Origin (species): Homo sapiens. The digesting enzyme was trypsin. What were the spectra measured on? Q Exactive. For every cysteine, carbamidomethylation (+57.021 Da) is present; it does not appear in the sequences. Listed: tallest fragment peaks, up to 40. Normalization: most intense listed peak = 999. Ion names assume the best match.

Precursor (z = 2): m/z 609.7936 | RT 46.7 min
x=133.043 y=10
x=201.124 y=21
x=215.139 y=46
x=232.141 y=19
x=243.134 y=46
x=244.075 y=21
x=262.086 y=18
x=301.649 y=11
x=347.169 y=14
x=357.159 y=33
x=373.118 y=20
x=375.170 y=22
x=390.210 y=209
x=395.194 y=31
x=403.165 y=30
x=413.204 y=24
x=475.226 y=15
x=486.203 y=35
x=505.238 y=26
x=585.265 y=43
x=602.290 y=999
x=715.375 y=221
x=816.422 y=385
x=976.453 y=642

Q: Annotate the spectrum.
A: 133.043 (C(cam) immonium), 215.139 (a(2)), 232.141 (y(2)), 243.134 (b(2)), 244.075 (int(CT-H2O)), 262.086 (int(CT)), 301.649 (y(6)(2+)), 375.170 (a(3)), 390.210 (y(4)), 403.165 (b(3)), 486.203 (b(4)-H2O), 505.238 (y(5)), 585.265 (y(6)-NH3), 602.290 (y(6)), 715.375 (y(7)), 816.422 (y(8)), 976.453 (y(9))

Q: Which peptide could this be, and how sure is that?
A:
1) LECTLPDGTGR	99%

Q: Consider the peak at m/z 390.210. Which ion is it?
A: Assignment for m/z 390.210: y(4), i.e. the last 4 residues (GTGR), charge 1+.

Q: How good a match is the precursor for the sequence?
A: +1.3 ppm, based on a calculated m/z of 609.7928.

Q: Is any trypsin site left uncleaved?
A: None.

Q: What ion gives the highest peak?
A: m/z 602.290 is due to y(6), that is, the last 6 residues (PDGTGR), charge 1+.